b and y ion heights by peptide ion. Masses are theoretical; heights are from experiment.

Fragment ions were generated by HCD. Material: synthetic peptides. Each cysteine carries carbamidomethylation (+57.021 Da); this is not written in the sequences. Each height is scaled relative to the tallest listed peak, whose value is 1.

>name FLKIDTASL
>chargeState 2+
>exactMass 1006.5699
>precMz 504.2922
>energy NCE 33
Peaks
* 132.102(0.75) (y_1)
* 219.134(1.00) (y_2)
* 261.160(0.13) (b_2)
* 290.171(0.02) (y_3)
* 359.710(0.03) (b_6++)
* 389.255(0.05) (b_3)
* 438.745(0.01) (b_8++)
* 502.339(0.10) (b_4)
* 617.366(0.13) (b_5)
* 718.413(0.17) (b_6)
* 747.425(0.30) (y_7)
* 789.451(0.30) (b_7)
* 860.509(0.07) (y_8)
* 876.483(0.12) (b_8)
//

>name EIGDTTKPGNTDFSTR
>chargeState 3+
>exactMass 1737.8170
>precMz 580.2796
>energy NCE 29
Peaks
* 175.119(0.02) (y_1)
* 243.134(0.07) (b_2)
* 255.637(0.02) (y_4++)
* 276.167(0.02) (y_2)
* 363.199(0.09) (y_3)
* 363.674(0.01) (y_6++)
* 497.733(0.18) (y_9++)
* 510.267(0.26) (y_4)
* 561.781(0.19) (y_10++)
* 612.304(0.14) (y_11++)
* 625.294(0.15) (y_5)
* 662.828(0.31) (y_12++)
* 720.342(0.11) (y_13++)
* 726.342(0.07) (y_6)
* 748.852(1.00) (y_14++)
* 805.394(0.02) (y_15++)
* 840.385(0.02) (y_7)
* 897.406(0.05) (y_8)
* 994.459(0.68) (y_9)
* 1122.554(0.02) (y_10)
//

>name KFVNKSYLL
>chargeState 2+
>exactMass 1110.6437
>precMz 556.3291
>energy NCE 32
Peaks
* 132.102(0.64) (y_1)
* 245.186(0.95) (y_2)
* 276.171(0.55) (b_2)
* 352.708(0.09) (b_6++)
* 375.239(0.59) (b_3)
* 434.240(0.32) (b_7++)
* 489.282(0.45) (b_4)
* 490.782(0.45) (b_8++)
* 492.282(0.36) (y_8++)
* 617.377(0.59) (b_5)
* 623.376(0.41) (y_5)
* 704.409(0.23) (b_6)
* 737.419(0.68) (y_6)
* 836.488(1.00) (y_7)
* 867.472(0.82) (b_7)
* 980.556(0.41) (b_8)
* 983.556(0.77) (y_8)
//

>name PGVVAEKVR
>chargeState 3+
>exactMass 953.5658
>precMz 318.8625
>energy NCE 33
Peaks
* 155.081(0.50) (b_2)
* 175.119(0.63) (y_1)
* 254.150(0.58) (b_3)
* 274.187(0.47) (y_2)
* 301.685(0.08) (y_5++)
* 351.219(0.12) (y_6++)
* 353.218(0.17) (b_4)
* 402.282(0.60) (y_3)
* 424.255(0.05) (b_5)
* 531.325(0.46) (y_4)
* 602.362(1.00) (y_5)
* 701.430(0.56) (y_6)
//